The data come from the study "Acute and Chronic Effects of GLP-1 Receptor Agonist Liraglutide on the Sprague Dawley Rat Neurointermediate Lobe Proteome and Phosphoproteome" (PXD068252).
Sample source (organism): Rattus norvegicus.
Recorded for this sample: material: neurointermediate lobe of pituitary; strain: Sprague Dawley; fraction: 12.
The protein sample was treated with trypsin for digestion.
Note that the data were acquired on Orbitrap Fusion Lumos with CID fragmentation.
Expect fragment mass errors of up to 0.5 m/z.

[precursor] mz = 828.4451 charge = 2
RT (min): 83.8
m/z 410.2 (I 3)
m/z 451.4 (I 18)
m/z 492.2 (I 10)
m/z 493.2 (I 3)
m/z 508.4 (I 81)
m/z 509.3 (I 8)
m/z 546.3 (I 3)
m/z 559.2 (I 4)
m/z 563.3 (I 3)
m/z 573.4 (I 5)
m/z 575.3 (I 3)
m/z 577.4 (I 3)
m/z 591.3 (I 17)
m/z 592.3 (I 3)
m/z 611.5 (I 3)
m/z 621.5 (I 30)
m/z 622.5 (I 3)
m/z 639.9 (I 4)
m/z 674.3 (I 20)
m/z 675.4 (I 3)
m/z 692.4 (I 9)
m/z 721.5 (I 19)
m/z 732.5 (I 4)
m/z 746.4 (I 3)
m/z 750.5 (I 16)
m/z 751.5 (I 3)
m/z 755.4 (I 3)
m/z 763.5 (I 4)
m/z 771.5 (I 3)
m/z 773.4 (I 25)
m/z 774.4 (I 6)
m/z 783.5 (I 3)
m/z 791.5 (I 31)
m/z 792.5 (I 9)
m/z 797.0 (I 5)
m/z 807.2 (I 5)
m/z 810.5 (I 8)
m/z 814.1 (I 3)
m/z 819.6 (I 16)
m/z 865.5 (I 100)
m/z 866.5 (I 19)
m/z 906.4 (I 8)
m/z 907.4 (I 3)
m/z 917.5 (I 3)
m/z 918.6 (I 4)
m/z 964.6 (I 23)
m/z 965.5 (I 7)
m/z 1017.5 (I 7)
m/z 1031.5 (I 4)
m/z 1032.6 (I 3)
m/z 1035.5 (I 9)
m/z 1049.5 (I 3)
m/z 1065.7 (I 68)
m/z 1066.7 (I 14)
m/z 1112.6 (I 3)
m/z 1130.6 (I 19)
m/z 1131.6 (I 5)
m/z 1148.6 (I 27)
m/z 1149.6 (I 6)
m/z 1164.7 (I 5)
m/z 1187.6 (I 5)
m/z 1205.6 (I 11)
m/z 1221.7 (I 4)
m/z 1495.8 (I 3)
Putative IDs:
1) VDYGGVTVDELGK(tmtpro) (99%)
Mods: a TMTpro tag on K13 | Theoretical neutral mass: 1654.8739 Da | Share of listed intensity explained: 89% | Bond coverage: 11 of 12 | Protein match: Phosphatidylethanolamine-binding protein 1 (Pebp1, P31044) | Location: 27-39 | Measured neutral mass: 1654.876 Da
Annotated peaks: {"y5": 865.5, "y2": 508.4, "y7": 1065.7, "b8": 791.5, "y3": 621.5, "b11": 1148.6, "b8-18": 773.4, "y6": 964.6, "b7-18": 674.3, "b11-18": 1130.6, "y11^2": 721.5, "y5 isotope": 866.5, "y1": 451.4, "b6": 591.3, "y4": 750.5, "prec-18^2": 819.6, "y7 isotope": 1066.7, "b12": 1205.6, "b5": 492.2, "b10": 1035.5, "b7": 692.4, "b8 isotope": 792.5, "y2 isotope": 509.3, "b9": 906.4, "b10-18": 1017.5, "y6 isotope": 965.5, "b11 isotope": 1149.6, "b8-18 isotope": 774.4, "y8": 1164.7, "b6-18": 573.4, "b12-18": 1187.6, "y4-18": 732.5, "y10^2": 639.9, "a8": 763.5, "y9": 1221.7, "y3 isotope": 622.5, "b6 isotope": 592.3, "a6": 563.3, "b9 isotope": 907.4, "b5 isotope": 493.2, "y4 isotope": 751.5, "y9^2": 611.5}